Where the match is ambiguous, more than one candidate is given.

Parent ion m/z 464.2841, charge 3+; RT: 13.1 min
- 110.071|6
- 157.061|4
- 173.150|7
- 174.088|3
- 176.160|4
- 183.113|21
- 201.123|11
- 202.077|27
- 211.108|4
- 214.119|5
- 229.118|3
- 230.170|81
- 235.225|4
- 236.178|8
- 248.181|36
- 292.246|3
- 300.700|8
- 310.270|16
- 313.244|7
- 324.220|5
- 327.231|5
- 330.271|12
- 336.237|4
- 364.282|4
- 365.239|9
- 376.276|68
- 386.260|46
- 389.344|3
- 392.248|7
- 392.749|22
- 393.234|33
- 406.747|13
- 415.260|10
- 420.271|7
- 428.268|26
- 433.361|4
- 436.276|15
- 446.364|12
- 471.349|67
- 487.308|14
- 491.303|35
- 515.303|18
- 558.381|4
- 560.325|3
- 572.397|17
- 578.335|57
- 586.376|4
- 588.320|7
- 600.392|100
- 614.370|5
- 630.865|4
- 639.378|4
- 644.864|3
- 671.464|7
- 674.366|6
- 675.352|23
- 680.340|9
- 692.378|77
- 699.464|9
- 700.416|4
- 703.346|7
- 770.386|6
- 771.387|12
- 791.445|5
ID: LK[TMT6plex]EVNSDK[TMT6plex]
Est. probability: 0.90
PTMs: a TMT 6/10/11-plex tag on K2 and a TMT 6/10/11-plex tag on K8; Theoretical neutral mass: 1389.8233 Da; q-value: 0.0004; Source protein: Uncharacterized protein (EU348_03080, A0A411DII8); Order taken from the database: none
Labelled peaks: 376.276 = y1 +K[TMT6plex] | 491.303 = y2 +D | 578.335 = y3 +S | 692.378 = y4 +N | 791.445 = y5 +V | 639.378 = y7²⁺ +K[TMT6plex]E | 471.349 = b2 +LK[TMT6plex] | 236.178 = b2²⁺ | 600.392 = b3 +E | 300.700 = b3²⁺ | 699.464 = b4 +V | 560.325 = y3-H2O | 674.366 = y4-H2O | 675.352 = y4-NH3 | 630.865 = y7-NH3²⁺ | 572.397 = a3 | 671.464 = a4 | 201.123 = internal EV-CO | 211.108 = internal EV-H2O | 214.119 = internal VN | 229.118 = internal EV | 487.308 = internal K[TMT6plex]E | 586.376 = internal K[TMT6plex]EV | 700.416 = internal K[TMT6plex]EVN | 230.170 = tag ion

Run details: The sample material stems from Chryseobacterium sp. P567. Conditions of this sample: strain: WX1; material: cells; time: 24 h; medium: doxycycline degradation medium. Enzyme: trypsin. Note that the data were acquired on Orbitrap Exploris 480 with HCD fragmentation.